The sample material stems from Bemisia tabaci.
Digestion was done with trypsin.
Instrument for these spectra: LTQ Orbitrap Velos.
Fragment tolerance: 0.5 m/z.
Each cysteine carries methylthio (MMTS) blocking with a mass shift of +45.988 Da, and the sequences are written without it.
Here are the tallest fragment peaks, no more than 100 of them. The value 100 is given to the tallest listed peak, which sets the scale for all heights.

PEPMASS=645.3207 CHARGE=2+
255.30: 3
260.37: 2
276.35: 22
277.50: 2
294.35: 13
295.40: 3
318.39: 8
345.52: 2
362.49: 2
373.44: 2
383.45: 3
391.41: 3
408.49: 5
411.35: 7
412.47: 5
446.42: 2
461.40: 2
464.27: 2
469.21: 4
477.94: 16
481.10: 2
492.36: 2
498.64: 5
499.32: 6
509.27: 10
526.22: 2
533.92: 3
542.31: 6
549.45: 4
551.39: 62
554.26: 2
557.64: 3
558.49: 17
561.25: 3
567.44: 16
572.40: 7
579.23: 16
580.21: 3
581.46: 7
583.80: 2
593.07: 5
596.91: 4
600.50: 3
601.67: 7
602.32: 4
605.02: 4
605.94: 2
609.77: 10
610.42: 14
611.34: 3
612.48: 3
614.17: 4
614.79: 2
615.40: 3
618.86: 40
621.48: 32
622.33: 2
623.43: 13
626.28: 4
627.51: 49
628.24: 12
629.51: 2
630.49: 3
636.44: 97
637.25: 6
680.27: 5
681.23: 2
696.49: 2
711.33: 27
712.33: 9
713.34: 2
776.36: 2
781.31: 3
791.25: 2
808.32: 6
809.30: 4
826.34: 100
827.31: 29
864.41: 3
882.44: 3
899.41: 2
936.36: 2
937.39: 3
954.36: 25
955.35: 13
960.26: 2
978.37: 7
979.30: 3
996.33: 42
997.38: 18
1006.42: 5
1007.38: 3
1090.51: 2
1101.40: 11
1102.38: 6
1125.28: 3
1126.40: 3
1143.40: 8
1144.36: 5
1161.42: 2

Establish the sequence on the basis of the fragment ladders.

For the precursor at m/z 645.3207 in charge state 2+, the neutral mass is 1288.627 Da.

Stepping through the y ions from the C-terminus, beginning from water plus a proton (19.018):
y2 294.35: +275.33 = a gap, perhaps F + K/Q, or K/Q + M(+15.99)
y4 509.27: +214.92 = a gap, perhaps K/Q + S, or N + T
y5 610.42: +101.15 = T
y6 711.33: +100.91 = T
y7 826.34: +115.01 = D
y8 954.36: +128.02 = K/Q
y9 1101.40: +147.04 = F
Remaining mass between the last y ion and MH+: 188.23 = a gap, perhaps G + M, or S + T

The b series goes from the N-terminus, and its starting value is a proton (1.007):
b? 464.27: +463.26 = unidentified residues
b? 579.23: +114.96 = D
b? 680.27: +101.04 = T
b? 781.31: +101.04 = T
b? 882.44: +101.13 = T
b? 996.33: +113.89 = N
b? 1143.40: +147.07 = F
Mass difference, last b ion to MH+ minus H2O: 128.22 = K/Q

Partial sequence: [188.23]F(K/Q)DTTTNF(K/Q).

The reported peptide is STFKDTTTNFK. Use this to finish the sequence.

188.23 = ST (calculated 188.080)
Calculated mass 1288.630 Da; observed 1288.627 Da.

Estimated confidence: 99%
Fragment ions: 294.35 (y2), 509.27 (y4), 610.42 (y5), 711.33 (y6), 826.34 (y7), 954.36 (y8), 477.94 (y8++), 1101.40 (y9), 551.39 (y9++), 464.27 (b4), 579.23 (b5), 680.27 (b6), 781.31 (b7), 882.44 (b8), 996.33 (b9), 1143.40 (b10), 808.32 (y7-H2O), 936.36 (y8-H2O), 937.39 (y8-NH3), 561.25 (b5-H2O), 864.41 (b8-H2O), 978.37 (b9-H2O), 636.44 (p-H2O++), 580.21 (b5 isotope), 611.34 (y5 isotope), 681.23 (b6 isotope), 712.33 (y6 isotope), 827.31 (y7 isotope), 955.35 (y8 isotope), 997.38 (b9 isotope), 1102.38 (y9 isotope), 1144.36 (b10 isotope)